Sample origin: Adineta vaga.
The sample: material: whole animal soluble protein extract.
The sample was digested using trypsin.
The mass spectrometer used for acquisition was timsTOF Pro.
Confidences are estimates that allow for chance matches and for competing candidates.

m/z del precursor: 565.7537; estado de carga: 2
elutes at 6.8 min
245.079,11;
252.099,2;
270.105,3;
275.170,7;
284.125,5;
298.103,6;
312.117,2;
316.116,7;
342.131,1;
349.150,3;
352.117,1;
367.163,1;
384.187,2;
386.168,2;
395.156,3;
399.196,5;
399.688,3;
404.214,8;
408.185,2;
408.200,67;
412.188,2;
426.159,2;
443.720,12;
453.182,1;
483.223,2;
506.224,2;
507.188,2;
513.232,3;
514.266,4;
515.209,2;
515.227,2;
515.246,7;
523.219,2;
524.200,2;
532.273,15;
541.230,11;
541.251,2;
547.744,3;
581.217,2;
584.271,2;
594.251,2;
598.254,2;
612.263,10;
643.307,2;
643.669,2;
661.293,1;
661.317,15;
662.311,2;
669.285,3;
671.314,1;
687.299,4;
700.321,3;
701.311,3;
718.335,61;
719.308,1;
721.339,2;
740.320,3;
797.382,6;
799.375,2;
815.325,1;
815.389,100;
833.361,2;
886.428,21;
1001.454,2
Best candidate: EDAPGEQDAAK
How sure: toss-up, 60%
Not ruled out: EDAPGEQEAGK (long shot, 30%)
More than one sequence is compatible with the scan.
Measured neutral mass: 1129.493 Da
Peak annotations (best match): 815.389 = y8 | 408.200 = y8++ | 718.335 = y7 | 886.428 = y9 | 532.273 = y5 | 661.317 = y6 | 443.720 = y9++ | 245.079 = b2 | 404.214 = y4 | 515.246 = y5-NH3 | 316.116 = b3 | 797.382 = y8-H2O | 298.103 = b3-H2O | 284.125 = internal DAP | 399.196 = y8-H2O++ | 514.266 = y5-H2O | 700.321 = y7-H2O | 701.311 = y7-NH3 | 395.156 = b4-H2O | 399.688 = y8-NH3++ | 1001.454 = y10 | 581.217 = b6-H2O | 643.307 = y6-H2O | 386.168 = internal QDAA